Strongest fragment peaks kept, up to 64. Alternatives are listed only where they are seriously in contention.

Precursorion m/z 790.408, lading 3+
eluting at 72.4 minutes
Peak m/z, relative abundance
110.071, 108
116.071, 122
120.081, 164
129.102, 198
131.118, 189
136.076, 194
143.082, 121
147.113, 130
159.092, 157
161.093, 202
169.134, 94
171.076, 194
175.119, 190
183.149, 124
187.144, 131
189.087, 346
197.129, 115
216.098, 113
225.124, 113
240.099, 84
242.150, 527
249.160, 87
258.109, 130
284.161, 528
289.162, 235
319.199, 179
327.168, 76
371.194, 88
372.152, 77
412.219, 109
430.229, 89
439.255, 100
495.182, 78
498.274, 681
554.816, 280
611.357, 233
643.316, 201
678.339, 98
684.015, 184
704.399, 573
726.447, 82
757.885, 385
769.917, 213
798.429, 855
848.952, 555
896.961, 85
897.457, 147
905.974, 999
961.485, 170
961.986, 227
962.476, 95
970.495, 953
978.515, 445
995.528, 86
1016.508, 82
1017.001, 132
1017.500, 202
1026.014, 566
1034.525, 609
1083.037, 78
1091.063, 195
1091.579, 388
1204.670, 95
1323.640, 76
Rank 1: STLQENTGMWLLPVRPQEGGR - very high, 99%
Modified residues: none; Formula: C102H165N31O32S; Share of listed intensity explained: 73%; Bond coverage: 14 of 20; Protein's organism: Homo sapiens; Precursor neutral mass: 2368.202 Da; Stretches of unproven order: S1-T2, P13-R15, P16-E18
Fragment ions: y1+ +R 175.119 | y3+ +GG 289.162 | y6+ +PQE 643.316 | y9++ +PVR 498.274 | y10++ +L 554.816 | y11++ +L 611.357 | y12++ +W 704.399 | y13++ +M 769.917 | y14++ +G 798.429 | y15++ +T 848.952 | y16++ +N 905.974 | y17++ +E 970.495 | y18++ +Q 1034.525 | y19++ +L 1091.063 | b2+ +ST 189.087 | b4+ +LQ 430.229 | y9-NH3+ 978.515 | y16-H2O++ 896.961 | y16-NH3++ 897.457 | y17-H2O++ 961.485 | y17-NH3++ 961.986 | y18-NH3++ 1026.014 | b2-H2O+ 171.076 | b3-H2O+ 284.161 | b4-H2O+ 412.219 | a2+ 161.093 | int. PV-CO 169.134 | int. PV 197.129 | int. NT 216.098 | int. QE-H2O 240.099 | int. LQ 242.150 | int. QE 258.109 | int. LQE 371.194 | int. QEN 372.152 | immonium W 159.092

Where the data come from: The material is from Homo sapiens. The sample: clinical group: histologically normal; time: adult; material: urinary bladder; extract: basic reversed-phase peptide fractionation; method: basic reversed-phase fractionation, LTQ Orbitrap Elite; fraction: 03. Protein digestion was performed with trypsin. Peptide fragmentation: HCD.